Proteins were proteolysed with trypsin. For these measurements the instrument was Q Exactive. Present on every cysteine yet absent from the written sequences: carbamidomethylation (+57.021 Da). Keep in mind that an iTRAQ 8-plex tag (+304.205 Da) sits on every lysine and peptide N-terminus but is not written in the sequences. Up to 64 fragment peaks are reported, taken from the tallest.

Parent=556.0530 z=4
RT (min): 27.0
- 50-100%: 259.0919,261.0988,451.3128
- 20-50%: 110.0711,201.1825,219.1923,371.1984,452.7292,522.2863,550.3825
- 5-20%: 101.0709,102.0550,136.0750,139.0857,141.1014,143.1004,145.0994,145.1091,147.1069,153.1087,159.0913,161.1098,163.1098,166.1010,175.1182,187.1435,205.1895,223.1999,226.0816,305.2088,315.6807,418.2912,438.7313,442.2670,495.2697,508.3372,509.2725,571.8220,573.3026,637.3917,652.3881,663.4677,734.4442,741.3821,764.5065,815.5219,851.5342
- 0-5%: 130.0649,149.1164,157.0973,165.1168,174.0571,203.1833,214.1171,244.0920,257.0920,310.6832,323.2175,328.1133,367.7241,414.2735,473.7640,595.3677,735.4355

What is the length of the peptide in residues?
Its length is 13 residues.

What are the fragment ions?
y(1) (451.3128); y(2) (637.3917); y(3) (734.4442); y(3)^2+ (367.7241); b(1) (442.2670); b(4) (741.3821); b(4)^2+ (371.1984); b(5)^2+ (452.7292); b(6)^2+ (509.2725); b(7)^2+ (573.3026); y(2)-17^2+ (310.6832); a(1) (414.2735); Q immonium (101.0709); E immonium (102.0550); H immonium (110.0711); Y immonium (136.0750); W immonium (159.0913); cleaved tag (305.2088)

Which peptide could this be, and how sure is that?
HGNQYIQVNEPWK
Estimated probability: 0.99